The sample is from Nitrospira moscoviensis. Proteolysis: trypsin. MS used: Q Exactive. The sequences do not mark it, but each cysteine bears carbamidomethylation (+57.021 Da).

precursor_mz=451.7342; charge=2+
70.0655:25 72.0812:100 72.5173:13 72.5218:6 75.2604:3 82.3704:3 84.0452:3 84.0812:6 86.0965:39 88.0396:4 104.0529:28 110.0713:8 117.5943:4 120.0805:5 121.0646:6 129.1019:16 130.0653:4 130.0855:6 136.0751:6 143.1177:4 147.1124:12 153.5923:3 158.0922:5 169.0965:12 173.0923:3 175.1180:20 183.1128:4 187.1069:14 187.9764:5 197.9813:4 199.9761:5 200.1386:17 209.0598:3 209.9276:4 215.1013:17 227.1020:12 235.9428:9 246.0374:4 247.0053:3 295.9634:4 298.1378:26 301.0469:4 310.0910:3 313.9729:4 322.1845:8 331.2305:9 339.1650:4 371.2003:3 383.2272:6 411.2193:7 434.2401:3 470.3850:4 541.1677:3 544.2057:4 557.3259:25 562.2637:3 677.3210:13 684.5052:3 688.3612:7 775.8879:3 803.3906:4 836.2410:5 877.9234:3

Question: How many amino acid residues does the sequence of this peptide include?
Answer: 8 residues in total.

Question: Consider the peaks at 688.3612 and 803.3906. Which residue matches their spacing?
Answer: Measured gap 115.0294 versus residue mass 115.0269: a match to aspartate (D).

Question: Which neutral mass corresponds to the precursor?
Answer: 901.454 Da, i.e. (m/z − 1.00728) × 2.

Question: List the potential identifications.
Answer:
1. VDMPEAIK, near certain, 99%

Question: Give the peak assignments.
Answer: imm. V 72.0812, imm. L/I 86.0965, imm. M 104.0529, internal PEA 298.1378, imm. P 70.0655, y5 557.3259, b2 215.1013, y1-H2O 129.1019, a2 187.1069, internal PE 227.1020, y1 147.1124, y3 331.2305, internal PEAI 411.2193, y6 688.3612, imm. K-NH3 84.0812, y1-NH3 130.0855, imm. D 88.0396, y7 803.3906, imm. E-H2O 84.0452

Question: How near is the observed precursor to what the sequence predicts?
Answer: Computed m/z 451.7362, giving -4.5 ppm error.